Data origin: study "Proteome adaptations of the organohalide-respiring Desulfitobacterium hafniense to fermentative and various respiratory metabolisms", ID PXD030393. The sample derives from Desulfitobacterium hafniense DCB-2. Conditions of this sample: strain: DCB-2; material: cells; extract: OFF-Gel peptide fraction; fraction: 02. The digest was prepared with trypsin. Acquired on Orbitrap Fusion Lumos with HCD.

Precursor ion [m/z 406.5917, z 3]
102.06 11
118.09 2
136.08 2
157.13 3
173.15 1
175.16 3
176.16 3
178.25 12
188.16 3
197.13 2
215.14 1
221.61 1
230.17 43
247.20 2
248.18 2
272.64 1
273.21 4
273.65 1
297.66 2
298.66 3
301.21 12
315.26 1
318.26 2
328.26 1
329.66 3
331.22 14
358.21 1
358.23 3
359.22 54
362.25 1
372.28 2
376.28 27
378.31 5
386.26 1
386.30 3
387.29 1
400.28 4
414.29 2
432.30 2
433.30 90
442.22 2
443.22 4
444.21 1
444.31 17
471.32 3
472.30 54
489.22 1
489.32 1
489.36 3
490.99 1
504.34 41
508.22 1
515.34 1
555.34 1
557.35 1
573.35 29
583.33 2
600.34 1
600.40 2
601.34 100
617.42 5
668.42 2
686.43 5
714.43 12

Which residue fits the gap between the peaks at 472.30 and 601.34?
It works out to 129.04, which fits glutamate (E) (residue mass 129.04).

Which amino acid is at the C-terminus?
Lysine [K].

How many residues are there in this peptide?
7 residues long.

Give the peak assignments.
- 376.28: y1
- 433.30: y2
- 504.34: y3
- 617.42: y4
- 359.22: b1
- 472.30: b2
- 601.34: b3
- 714.43: b4
- 600.40: y4-NH3
- 583.33: b3-H2O
- 331.22: a1
- 444.31: a2
- 573.35: a3
- 686.43: a4
- 102.06: imm E
- 230.17: intact tag

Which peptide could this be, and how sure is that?
[+229.1629]-ELELAGK[+229.1629]
Confidence: near certain, 98%

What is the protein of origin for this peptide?
Rubrerythrin (Dhaf_2295, B8FT92), residues 57 to 63.

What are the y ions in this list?
y1, y2, y3 and y4.

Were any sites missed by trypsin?
No missed sites.